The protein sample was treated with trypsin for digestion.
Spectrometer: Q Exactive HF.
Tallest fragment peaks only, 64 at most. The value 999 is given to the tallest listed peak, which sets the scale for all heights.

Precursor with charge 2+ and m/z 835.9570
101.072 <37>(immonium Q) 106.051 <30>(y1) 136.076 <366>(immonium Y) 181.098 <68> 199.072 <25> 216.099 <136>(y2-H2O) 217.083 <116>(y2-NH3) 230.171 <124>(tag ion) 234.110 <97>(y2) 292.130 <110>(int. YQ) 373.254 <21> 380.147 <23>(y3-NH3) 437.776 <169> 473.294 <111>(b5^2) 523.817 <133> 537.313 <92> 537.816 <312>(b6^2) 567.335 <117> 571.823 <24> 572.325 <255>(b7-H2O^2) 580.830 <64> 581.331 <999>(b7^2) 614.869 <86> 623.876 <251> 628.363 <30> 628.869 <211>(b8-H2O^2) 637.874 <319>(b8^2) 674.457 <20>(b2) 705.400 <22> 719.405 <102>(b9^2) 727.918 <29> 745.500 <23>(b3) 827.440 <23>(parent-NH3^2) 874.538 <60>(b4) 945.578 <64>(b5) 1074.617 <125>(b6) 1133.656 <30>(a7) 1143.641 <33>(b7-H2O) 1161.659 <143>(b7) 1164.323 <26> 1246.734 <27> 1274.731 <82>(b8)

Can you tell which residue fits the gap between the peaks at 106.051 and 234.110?
For a gap of 128.059, the match is glutamine (Q), with residue mass 128.059.

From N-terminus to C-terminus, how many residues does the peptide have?
Peptide length = 11 residues.

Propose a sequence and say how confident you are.
[+229.1629]-SK[+229.1629]AEAESLYQS
Chance of being right: 99%
Other contenders: none

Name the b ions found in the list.
b2, b3, b4, b5, b6, b7, b8 and b9.

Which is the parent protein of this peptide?
Keratin, type II cytoskeletal 1 (KRT1, P04264, Homo sapiens), residues 365 to 375.

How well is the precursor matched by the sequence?
From the calculated m/z, 835.9537, an error of +3.9 ppm follows.